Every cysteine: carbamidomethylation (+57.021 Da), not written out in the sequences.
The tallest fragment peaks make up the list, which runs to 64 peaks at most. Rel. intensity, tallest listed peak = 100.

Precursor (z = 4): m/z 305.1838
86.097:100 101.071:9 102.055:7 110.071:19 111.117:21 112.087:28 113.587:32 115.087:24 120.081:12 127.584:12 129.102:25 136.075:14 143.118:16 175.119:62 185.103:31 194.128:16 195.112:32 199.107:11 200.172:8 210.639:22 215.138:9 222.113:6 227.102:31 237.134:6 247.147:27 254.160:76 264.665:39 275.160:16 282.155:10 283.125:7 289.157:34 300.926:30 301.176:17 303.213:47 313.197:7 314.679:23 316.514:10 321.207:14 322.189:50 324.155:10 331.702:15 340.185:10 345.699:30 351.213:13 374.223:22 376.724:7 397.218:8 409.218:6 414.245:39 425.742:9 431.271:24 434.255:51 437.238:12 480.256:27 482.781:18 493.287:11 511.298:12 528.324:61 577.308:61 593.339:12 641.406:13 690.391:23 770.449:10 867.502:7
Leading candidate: PRPPELPQKR
Est. probability: 0.99
Alternatives: none found
PTMs: none
Theoretical neutral mass: 1216.7040 Da
Precursor error: +1.7 ppm
Taxon: Homo sapiens
Measured neutral mass: 1216.706 Da
Order taken from the database: none
Assigned peaks:
86.097 100 imm(L/I)
101.071 9 imm(Q)
102.055 7 imm(E)
110.071 19 ?
111.117 21 ?
112.087 28 imm(R-17)
113.587 32 ?
115.087 24 ?
120.081 12 ?
127.584 12 b2(2+)
129.102 25 ?
136.075 14 ?
143.118 16 ?
175.119 62 y1
185.103 31 ?
194.128 16 ?
195.112 32 internal PP
199.107 11 internal PE-28
200.172 8 ?
210.639 22 ?
215.138 9 ?
222.113 6 ?
227.102 31 internal PE
237.134 6 b2-17
247.147 27 ?
254.160 76 b2
264.665 39 y4(2+)
275.160 16 ?
282.155 10 ?
283.125 7 ?
289.157 34 b5(2+)
300.926 30 precursor-17(4+)
301.176 17 precursor-17(4+) M+1
303.213 47 y2
313.197 7 ?
314.679 23 ?
316.514 10 ?
321.207 14 y5(2+)
322.189 50 y8(3+)
324.155 10 internal PPE
331.702 15 ?
340.185 10 internal PEL
345.699 30 b6(2+)
351.213 13 b3
374.223 22 y9(3+)
376.724 7 y6-18(2+)
397.218 8 ?
409.218 6 ?
414.245 39 y3-17
425.742 9 y7-17(2+)
431.271 24 y3
434.255 51 y7(2+)
437.238 12 internal PPEL
480.256 27 internal RPPE
482.781 18 y8(2+)
493.287 11 ?
511.298 12 y4-17
528.324 61 y4
577.308 61 b5
593.339 12 ?
641.406 13 y5
690.391 23 b6
770.449 10 y6
867.502 7 y7

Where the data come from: Sample species: Homo sapiens. Recorded for this sample: strain: HEK293T; material: cells. Proteolysis: trypsin. Fragmentation type: HCD.